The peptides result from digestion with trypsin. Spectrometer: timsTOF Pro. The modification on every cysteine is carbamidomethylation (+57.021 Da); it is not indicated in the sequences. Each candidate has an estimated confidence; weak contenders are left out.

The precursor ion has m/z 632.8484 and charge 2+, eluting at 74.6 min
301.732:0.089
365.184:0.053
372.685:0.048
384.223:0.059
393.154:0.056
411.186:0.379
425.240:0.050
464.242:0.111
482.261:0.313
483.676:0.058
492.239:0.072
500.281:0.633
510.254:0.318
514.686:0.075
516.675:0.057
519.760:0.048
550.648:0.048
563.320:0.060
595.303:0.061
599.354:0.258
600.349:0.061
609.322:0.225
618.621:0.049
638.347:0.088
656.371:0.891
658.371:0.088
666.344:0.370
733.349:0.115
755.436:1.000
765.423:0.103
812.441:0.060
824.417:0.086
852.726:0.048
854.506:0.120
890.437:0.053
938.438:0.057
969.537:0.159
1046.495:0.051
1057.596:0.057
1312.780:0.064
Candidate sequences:
  [Gln->pyro-Glu]-QLADVVGVPVER - confident
Elemental formula: C56H93N15O18
Theoretical neutral mass: 1263.6823 Da
Backbone bonds with an ion: 6 of 11
Precursor neutral mass: 1263.682 Da
Labelled peaks:
500.281 y4+
599.354 y5+
656.371 y6+
755.436 y7+
854.506 y8+
969.537 y9+
411.186 b4+
510.254 b5+
609.322 b6+
666.344 b7+
492.239 b5-H2O+
482.261 a5+
638.347 a7+
425.240 VPVE internal